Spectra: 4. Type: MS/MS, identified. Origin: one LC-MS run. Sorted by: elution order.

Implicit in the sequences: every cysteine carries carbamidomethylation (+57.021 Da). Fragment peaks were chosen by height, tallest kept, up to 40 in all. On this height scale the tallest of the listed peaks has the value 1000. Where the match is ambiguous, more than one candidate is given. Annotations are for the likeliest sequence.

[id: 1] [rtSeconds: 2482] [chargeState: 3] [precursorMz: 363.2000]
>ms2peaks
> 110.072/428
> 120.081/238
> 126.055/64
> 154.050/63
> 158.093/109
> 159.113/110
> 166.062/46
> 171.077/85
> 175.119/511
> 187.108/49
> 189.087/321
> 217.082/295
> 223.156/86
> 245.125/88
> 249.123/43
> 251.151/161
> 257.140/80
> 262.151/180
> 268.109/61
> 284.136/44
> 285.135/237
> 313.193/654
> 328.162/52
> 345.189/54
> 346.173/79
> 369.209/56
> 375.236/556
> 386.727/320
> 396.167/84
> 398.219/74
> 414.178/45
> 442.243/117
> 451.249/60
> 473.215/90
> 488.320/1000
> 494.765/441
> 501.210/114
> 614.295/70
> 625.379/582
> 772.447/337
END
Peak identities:
* 488.320 = y4
* 313.193 = y5++
* 625.379 = y5
* 375.236 = y3
* 175.119 = y1
* 494.765 = y8++
* 110.072 = imm. H
* 772.447 = y6
* 189.087 = SQ(+0.98)-CO internal
* 386.727 = y6++
* 217.082 = SQ(+0.98) internal
* 120.081 = imm. F
* 285.135 = FH internal
* 262.151 = y2
* 251.151 = HL internal
* 442.243 = y7-H2O++
* 501.210 = SQ(+0.98)FH internal
* 159.113 = a2
* 158.093 = y1-NH3
* 245.125 = y2-NH3
* 223.156 = HL-CO internal
* 257.140 = FH-CO internal
* 398.219 = FHL internal
* 451.249 = y7++
* 187.108 = b2
* 414.178 = Q(+0.98)FH internal
Possible sequences:
1. VSQ(+0.98)FHLLSR, fairly high, 90%
Modified residues: deamidation on Q3
Chemical formula: C49H78N14O14
Share of listed intensity explained: 89%
Protein's organism: Homo sapiens

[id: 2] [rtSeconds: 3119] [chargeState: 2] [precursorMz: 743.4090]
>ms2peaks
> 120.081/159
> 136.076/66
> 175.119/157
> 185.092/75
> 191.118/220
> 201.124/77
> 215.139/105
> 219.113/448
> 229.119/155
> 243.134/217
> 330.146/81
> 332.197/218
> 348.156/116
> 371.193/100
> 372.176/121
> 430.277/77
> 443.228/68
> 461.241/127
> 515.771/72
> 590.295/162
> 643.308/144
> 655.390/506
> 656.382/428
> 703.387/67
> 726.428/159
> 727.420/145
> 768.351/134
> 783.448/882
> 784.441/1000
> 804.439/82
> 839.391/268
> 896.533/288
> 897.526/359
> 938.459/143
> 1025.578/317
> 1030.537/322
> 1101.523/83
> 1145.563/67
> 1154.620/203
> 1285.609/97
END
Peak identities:
* 783.448 = y8
* 655.390 = y6
* 219.113 = b2
* 1025.578 = y10
* 896.533 = y9
* 191.118 = a2
* 332.197 = b3
* 243.134 = LE internal
* 1154.620 = y11
* 726.428 = y7
* 120.081 = imm. F
* 175.119 = y1
* 461.241 = b4
* 372.176 = LEQ(+0.98) internal
* 215.139 = LE-CO internal
* 371.193 = Q(+0.98)IGA internal
* 430.277 = y4
* 443.228 = b4-H2O
Possible sequences:
1. AFLEQ(+0.98)IGAPQAALR, fairly high, 90%
2. AFLEQIGAPQ(+0.98)AALR, very low, 10%
Modified residues: deamidation on Q5
Chemical formula: C67H108N18O20
Share of listed intensity explained: 51%
Protein's organism: Homo sapiens

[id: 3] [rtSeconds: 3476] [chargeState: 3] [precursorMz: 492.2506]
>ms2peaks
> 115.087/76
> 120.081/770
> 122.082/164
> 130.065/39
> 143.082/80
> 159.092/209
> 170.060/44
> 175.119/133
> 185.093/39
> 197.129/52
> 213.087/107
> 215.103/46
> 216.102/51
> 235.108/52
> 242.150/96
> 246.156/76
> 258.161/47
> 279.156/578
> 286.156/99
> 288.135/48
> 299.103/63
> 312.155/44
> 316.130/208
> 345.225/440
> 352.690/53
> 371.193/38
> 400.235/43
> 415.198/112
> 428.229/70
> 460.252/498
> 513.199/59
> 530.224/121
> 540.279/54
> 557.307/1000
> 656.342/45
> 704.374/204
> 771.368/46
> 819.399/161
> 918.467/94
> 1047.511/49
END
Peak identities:
* 557.307 = y5
* 120.081 = imm. F
* 279.156 = y5++
* 460.252 = y4
* 345.225 = y3
* 159.092 = imm. W
* 316.130 = WE internal
* 704.374 = y6
* 819.399 = y7
* 175.119 = y1
* 530.224 = WEVD internal
* 415.198 = VWE internal
* 213.087 = PD internal
* 286.156 = VW internal
* 242.150 = b3
* 918.467 = y8
* 143.082 = b2
* 246.156 = y2
* 115.087 = a2
* 428.229 = b4
* 540.279 = y5-NH3
* 352.690 = y6++
* 1047.511 = y9
* 288.135 = WE-CO internal
* 258.161 = VW-CO internal
* 771.368 = b7
* 215.103 = VD internal
* 656.342 = b6
* 312.155 = PDV internal
* 400.235 = a4
* 185.093 = PD-CO internal
Possible sequences:
1. AAVWEVDFPDVAR, high, 99%
Modified residues: none
Chemical formula: C68H99N17O20
Share of listed intensity explained: 91%
Protein's organism: Homo sapiens

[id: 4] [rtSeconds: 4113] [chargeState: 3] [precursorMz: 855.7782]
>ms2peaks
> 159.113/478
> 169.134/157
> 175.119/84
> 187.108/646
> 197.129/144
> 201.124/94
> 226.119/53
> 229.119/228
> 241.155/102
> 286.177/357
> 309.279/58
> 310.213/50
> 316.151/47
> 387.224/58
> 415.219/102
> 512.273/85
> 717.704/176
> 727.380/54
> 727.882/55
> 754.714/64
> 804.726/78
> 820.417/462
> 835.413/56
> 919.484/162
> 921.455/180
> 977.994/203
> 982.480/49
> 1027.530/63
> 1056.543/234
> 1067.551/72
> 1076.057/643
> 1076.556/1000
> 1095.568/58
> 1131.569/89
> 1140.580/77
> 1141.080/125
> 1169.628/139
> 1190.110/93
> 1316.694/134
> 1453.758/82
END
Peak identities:
* 1076.556 = y18++ iso1
* 187.108 = b2
* 1076.057 = y18++
* 159.113 = a2
* 820.417 = y7
* 286.177 = b3
* 1056.543 = y9
* 229.119 = VE internal
* 977.994 = y16++
* 921.455 = y15++
* 919.484 = y8
* 169.134 = PV-CO internal
* 197.129 = PV internal
* 1169.628 = y10
* 1316.694 = y11
* 1141.080 = y19++ iso1
* 415.219 = b4
* 201.124 = LS internal
* 1190.110 = y20++
* 1131.569 = y19-H2O++
* 512.273 = b5
* 175.119 = y1
* 1453.758 = y12
* 1140.580 = y19++
* 1027.530 = y17++
* 387.224 = a4
* 727.882 = y12++ iso1
* 727.380 = y12++
* 310.213 = PVL internal
* 316.151 = LSD internal
Possible sequences:
1. SVVEPVLSDWHFLHVGTMAWVR, high, 99%
Modified residues: none
Chemical formula: C120H177N31O30S
Share of listed intensity explained: 89%
Protein's organism: Homo sapiens

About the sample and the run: The material is from Homo sapiens. enzyme=trypsin. Fragment ions were generated by HCD.